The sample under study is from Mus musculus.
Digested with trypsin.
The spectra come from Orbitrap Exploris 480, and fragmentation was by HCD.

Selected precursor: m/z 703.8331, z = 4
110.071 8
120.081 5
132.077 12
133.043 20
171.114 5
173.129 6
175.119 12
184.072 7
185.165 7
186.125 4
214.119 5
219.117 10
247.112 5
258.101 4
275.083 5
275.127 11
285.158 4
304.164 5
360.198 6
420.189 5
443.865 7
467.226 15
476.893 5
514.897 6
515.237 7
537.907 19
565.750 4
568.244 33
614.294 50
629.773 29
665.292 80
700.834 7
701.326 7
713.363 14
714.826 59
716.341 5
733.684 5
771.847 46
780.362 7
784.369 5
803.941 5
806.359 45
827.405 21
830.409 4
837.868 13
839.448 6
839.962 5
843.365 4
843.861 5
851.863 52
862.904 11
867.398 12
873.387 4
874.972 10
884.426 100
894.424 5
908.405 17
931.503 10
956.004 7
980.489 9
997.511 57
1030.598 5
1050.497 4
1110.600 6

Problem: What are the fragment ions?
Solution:
- 110.071: imm. H
- 120.081: imm. F
- 133.043: imm. C(cam)
- 171.114: internal AV
- 175.119: y1
- 186.125: internal VN-CO
- 214.119: internal VN
- 275.083: internal NC(cam)
- 275.127: b2
- 285.158: internal AVN
- 304.164: y2
- 420.189: b10+++
- 443.865: b11+++
- 467.226: y3
- 514.897: b13+++
- 565.750: b9++
- 568.244: b14+++
- 614.294: y4
- 629.773: b10++
- 665.292: b11++
- 713.363: y5
- 714.826: b12++
- 733.684: b19+++
- 771.847: b13++
- 827.405: y6
- 851.863: b14++
- 867.398: y7-NH3
- 873.387: b7
- 884.426: y7
- 908.405: b15++
- 980.489: y8-NH3
- 997.511: y8
- 1110.600: y9

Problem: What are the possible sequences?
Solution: HHLTSC(cam)HQEQAVNC(cam)LLGNVFYER, probability 99%